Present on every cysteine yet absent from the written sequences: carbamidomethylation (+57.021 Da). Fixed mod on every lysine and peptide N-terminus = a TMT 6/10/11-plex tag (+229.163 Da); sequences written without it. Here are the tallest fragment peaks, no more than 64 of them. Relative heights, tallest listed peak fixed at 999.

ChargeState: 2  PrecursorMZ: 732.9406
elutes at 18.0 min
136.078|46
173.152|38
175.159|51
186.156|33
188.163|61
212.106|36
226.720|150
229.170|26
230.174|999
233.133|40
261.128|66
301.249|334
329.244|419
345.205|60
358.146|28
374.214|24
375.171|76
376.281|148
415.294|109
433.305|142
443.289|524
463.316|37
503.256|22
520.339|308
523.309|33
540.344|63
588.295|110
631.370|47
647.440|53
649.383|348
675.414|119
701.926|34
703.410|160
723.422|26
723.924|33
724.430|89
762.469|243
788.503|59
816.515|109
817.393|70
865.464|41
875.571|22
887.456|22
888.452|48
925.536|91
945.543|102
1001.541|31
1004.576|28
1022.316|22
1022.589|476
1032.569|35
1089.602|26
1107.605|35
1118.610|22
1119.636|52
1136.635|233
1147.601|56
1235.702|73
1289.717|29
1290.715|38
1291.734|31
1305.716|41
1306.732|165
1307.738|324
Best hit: VNPYIESGK (almost certain)
PTMs: only the fixed ones
Chemical formula: C61[13C]8H111N13[15N]2O19
Precursor mass error: +18.9 ppm
Matched intensity: 72%
Bonds covered: 8 of 8
Neutral mass: 1463.867 Da
Annotation: 376.281 -> y1 | 433.305 -> y2 | 520.339 -> y3 | 649.383 -> y4 | 762.469 -> y5 | 925.536 -> y6 | 1022.589 -> y7 | 1136.635 -> y8 | 329.244 -> b1 | 443.289 -> b2 | 540.344 -> b3 | 703.410 -> b4 | 945.543 -> b6 | 1032.569 -> b7 | 1089.602 -> b8 | 631.370 -> y4-18 | 1004.576 -> y7-18 | 301.249 -> a1 | 415.294 -> a2 | 675.414 -> a4 | 724.430 -> prec-17^2+ | 212.106 -> internal-NP | 233.133 -> internal-PY-28 | 261.128 -> internal-PY | 374.214 -> internal-PYI | 375.171 -> internal-NPY | 503.256 -> internal-PYIE | 136.078 -> imm(Y) | 230.174 -> intact tag

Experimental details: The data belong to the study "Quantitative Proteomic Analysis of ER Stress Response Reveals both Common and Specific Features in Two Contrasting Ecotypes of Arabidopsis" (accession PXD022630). The sample comes from Arabidopsis thaliana. Conditions of this sample: material: whole seedlings. Proteolysis was carried out with trypsin. Fragmentation by HCD; spectra measured on Q Exactive.